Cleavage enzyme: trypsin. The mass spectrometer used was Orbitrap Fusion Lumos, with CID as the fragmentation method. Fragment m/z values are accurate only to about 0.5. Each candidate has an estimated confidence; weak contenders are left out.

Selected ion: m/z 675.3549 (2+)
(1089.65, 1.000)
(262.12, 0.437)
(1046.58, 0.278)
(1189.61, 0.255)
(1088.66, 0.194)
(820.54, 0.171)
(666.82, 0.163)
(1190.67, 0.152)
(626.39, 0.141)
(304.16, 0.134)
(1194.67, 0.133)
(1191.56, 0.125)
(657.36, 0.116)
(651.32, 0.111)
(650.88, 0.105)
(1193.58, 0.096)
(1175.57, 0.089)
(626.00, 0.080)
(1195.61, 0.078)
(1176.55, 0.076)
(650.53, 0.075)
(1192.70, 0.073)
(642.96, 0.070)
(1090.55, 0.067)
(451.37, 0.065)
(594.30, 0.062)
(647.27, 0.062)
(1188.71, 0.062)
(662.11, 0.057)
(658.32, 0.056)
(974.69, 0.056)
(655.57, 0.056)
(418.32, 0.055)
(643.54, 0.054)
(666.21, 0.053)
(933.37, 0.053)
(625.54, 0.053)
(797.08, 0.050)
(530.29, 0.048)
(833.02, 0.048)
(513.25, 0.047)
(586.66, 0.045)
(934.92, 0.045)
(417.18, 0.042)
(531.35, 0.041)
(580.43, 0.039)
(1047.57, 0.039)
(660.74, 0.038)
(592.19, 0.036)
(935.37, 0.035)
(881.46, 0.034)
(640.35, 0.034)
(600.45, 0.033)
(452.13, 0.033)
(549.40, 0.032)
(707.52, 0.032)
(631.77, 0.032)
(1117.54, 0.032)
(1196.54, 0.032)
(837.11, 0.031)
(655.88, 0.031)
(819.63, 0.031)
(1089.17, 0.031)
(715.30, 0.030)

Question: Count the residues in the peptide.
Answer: 8 amino acid residues.

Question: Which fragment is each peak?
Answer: 304.16 [y2 +ER]; 530.29 [y4 +PE]; 594.30 [b2 +(tmtpro)-C(cam)E]; 707.52 [b3 +I]; 820.54 [b4 +L]; 1046.58 [b6 +PE]; 1175.57 [b7 +E]; 513.25 [y4-NH3]; 626.39 [y5-NH3]; 1047.57 [b6 M+1]; 1176.55 [b7 M+1]

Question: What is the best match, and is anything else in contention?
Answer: (tmtpro)-C(cam)EILPEER
Match confidence: fairly confident

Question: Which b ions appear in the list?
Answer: b2, b3, b4, b6 and b7.

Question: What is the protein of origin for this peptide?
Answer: Tubulin-specific chaperone E (TBCE, Q15813), residues 371 to 378.

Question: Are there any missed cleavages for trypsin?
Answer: None.